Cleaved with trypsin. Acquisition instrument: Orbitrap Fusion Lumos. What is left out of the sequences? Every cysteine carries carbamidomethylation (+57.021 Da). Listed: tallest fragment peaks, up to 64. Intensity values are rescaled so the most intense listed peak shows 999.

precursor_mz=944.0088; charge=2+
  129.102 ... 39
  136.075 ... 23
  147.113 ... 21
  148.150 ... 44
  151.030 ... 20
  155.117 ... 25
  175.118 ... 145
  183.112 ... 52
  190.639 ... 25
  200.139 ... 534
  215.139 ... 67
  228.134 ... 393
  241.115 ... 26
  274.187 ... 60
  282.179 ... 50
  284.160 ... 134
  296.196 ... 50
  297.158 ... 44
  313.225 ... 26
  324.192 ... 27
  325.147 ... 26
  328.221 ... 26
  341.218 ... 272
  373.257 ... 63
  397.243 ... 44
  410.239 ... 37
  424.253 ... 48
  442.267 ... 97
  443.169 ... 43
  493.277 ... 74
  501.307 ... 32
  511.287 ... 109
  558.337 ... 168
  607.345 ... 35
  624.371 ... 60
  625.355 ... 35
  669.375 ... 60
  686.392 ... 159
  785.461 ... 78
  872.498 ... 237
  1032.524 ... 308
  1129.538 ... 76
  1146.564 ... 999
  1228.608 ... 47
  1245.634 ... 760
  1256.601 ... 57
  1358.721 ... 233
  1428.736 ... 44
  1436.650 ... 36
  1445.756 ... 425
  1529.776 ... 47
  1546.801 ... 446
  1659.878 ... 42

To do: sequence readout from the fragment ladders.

The precursor sits at m/z 944.0088 with charge 2+, so the neutral mass is 1886.003 Da.

y ladder (C-terminus first), start = water + proton (19.018):
y1 175.118: +156.100 = R
y2 274.187: +99.069 = V
y3 373.257: +99.070 = V
y4 501.307: +128.050 = Q
y5 558.337: +57.030 = G
y6 686.392: +128.055 = Q
y7 785.461: +99.069 = V
y8 872.498: +87.037 = S
y9 1032.524: +160.026 = C(+57.02)
y10 1146.564: +114.040 = N
y11 1245.634: +99.070 = V
y12 1358.721: +113.087 = L/I
y13 1445.756: +87.035 = S
y14 1546.801: +101.045 = T
y15 1659.878: +113.077 = L/I
Remaining mass between the last y ion and MH+: 227.13 = perhaps A + R, or L/I + N, or Q + V (order unknown)

The b series is read from the N-terminus and starts from a proton (1.007):
b2 228.134: +227.127 = perhaps A + R, or L/I + N, or Q + V (order unknown)
b3 341.218: +113.084 = L/I
b4 442.267: +101.049 = T

These singly charged ions give only part of the sequence: [227.127]LTSLVNCSVQGQVVR. Each L may be isoleucine.

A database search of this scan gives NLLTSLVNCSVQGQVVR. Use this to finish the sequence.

NL weighs 227.127, for the gap of 227.127.
Peptide mass: 1886.004 Da (calculated).

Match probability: 0.99
What each peak is: 175.118 is y1; 200.139 is a2; 215.139 is int(LT); 228.134 is b2; 274.187 is y2; 313.225 is a3; 324.192 is b3-NH3; 328.221 is int(LLT); 341.218 is b3; 373.257 is y3; 424.253 is b4-H2O; 442.267 is b4; 501.307 is y4; 511.287 is b5-H2O; 558.337 is y5; 624.371 is b6-H2O; 625.355 is b6-NH3; 669.375 is y6-NH3; 686.392 is y6; 785.461 is y7; 872.498 is y8; 1032.524 is y9; 1129.538 is y10-NH3; 1146.564 is y10; 1228.608 is y11-NH3; 1245.634 is y11; 1358.721 is y12; 1428.736 is y13-NH3; 1445.756 is y13; 1529.776 is y14-NH3; 1546.801 is y14; 1659.878 is y15